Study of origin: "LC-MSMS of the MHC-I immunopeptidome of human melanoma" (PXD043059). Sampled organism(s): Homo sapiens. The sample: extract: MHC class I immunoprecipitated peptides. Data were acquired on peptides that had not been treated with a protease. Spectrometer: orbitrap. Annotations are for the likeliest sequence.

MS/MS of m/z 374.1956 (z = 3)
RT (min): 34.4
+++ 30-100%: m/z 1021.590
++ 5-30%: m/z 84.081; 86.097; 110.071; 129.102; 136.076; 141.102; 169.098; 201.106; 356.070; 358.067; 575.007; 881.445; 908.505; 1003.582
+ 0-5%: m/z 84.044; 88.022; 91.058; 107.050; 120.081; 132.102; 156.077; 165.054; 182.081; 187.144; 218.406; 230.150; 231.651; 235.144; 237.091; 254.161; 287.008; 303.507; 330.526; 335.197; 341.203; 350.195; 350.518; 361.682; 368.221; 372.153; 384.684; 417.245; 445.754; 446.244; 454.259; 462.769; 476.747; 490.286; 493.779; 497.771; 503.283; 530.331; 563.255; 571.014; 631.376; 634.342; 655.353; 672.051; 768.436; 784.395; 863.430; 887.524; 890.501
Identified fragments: 132.102 [y1 +L], 655.353 [y5], 784.395 [y6 +E], 881.445 [y7 +P], 476.747 [y8²⁺ +A], 350.518 [y9³⁺ +P], 169.098 [b2 +AP], 863.430 [y7-H2O], 141.102 [a2], 84.044 [imm E-H2O], 86.097 [imm L/I], 110.071 [imm H]
Likeliest peptide: APAPETREHL
P(correct): 99%
Lower-ranked matches: none
Modifications: none | Error: -2.0 ppm | Cleavages seen: 6 of 9 | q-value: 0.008 | Protein match: Ras-related protein Rab-32 (RAB32, Q13637) | Residues: 16-25 | Neutral mass: 1119.565 Da | Stretches of unproven order: T6-H9